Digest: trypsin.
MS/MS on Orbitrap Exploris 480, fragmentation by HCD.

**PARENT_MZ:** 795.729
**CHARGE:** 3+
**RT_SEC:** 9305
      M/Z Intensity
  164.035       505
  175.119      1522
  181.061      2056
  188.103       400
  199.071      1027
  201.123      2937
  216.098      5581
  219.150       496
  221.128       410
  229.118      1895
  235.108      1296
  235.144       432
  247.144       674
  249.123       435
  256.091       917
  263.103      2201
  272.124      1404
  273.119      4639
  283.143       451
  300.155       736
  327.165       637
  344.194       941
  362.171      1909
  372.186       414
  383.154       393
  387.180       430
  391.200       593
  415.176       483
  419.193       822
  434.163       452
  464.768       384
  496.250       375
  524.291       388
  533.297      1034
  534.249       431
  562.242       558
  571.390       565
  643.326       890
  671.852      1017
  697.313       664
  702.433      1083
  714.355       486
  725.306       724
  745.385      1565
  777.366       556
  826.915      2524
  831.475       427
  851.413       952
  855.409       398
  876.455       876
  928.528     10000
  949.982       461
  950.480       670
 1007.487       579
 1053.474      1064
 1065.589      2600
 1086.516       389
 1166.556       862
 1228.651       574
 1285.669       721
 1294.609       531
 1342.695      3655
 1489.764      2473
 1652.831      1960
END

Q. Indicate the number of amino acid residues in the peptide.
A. 21 residues in total.

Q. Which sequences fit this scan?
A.
  SQGVDFVYFGGYHPEMGLLLR (0.99)

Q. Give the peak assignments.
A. 175.119 -> y1 | 188.103 -> a2 | 199.071 -> b2-NH3 | 216.098 -> b2 | 219.150 -> FV-CO internal | 235.108 -> DF-CO internal | 247.144 -> FV internal | 256.091 -> b3-NH3 | 263.103 -> DF internal | 272.124 -> GVD internal | 273.119 -> b3 | 344.194 -> a4 | 362.171 -> VDF internal | 372.186 -> b4 | 419.193 -> GVDF internal | 464.768 -> y8++ | 524.291 -> y9-H2O++ | 533.297 -> y9++ | 571.390 -> y5 | 671.852 -> y12++ | 702.433 -> y6 | 745.385 -> y13++ | 826.915 -> y14++ | 831.475 -> y7 | 876.455 -> y15++ | 928.528 -> y8 | 949.982 -> y16++ | 950.480 -> y16++ 13C | 1065.589 -> y9 | 1228.651 -> y10 | 1285.669 -> y11 | 1342.695 -> y12 | 1489.764 -> y13 | 1652.831 -> y14

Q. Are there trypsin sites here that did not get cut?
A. Zero missed sites.

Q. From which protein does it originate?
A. Leucine/isoleucine/valine transporter subunit, periplasmic-binding component of ABC superfamily (livK1, Q1LKG9), residues 220 to 240.

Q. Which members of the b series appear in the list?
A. b2, b3 and b4.

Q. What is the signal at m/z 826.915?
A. The peak at m/z 826.915 is assigned to y14++, which represents the last 14 residues (YFGGYHPEMGLLLR), charge 2+.